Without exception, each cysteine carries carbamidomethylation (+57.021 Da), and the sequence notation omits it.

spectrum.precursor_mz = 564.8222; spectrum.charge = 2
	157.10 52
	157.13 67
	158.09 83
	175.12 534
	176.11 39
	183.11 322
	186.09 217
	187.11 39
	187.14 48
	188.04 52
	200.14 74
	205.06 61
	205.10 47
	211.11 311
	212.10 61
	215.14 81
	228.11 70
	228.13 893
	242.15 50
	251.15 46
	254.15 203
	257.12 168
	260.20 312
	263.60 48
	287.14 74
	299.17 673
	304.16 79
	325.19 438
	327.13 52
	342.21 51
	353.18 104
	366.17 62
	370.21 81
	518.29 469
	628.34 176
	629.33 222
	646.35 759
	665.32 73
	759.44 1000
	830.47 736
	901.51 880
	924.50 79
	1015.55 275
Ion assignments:
158.09 → y1-NH3
175.12 → y1
186.09 → int. NA
187.14 → int. TI-CO
200.14 → a2
211.11 → b2-NH3
215.14 → int. TI
228.13 → b2
242.15 → int. IQ
257.12 → int. NAA
287.14 → y2-NH3
299.17 → b3
304.16 → y2
342.21 → a4
353.18 → b4-NH3
370.21 → b4
518.29 → y4
628.34 → y5-H2O
629.33 → y5-NH3
646.35 → y5
759.44 → y6
830.47 → y7
901.51 → y8
1015.55 → y9
Call: LNAAIQTIER (0.99)
PTMs: none
Chemical formula: C48H85N15O16
Calculated monoisotopic mass: 1127.6299 Da
Intensity explained: 79%
Bond coverage: 8 of 9
Precursor neutral mass: 1127.630 Da

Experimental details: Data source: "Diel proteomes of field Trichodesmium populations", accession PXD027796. The sample: organism: Trichodesmium; material: colonies of mixed morphology; setting: open ocean surface, subtropical Atlantic; extract: SDS protein extract, tryptic digest. Enzyme used for proteolysis: trypsin. The spectra were recorded on Q Exactive HF.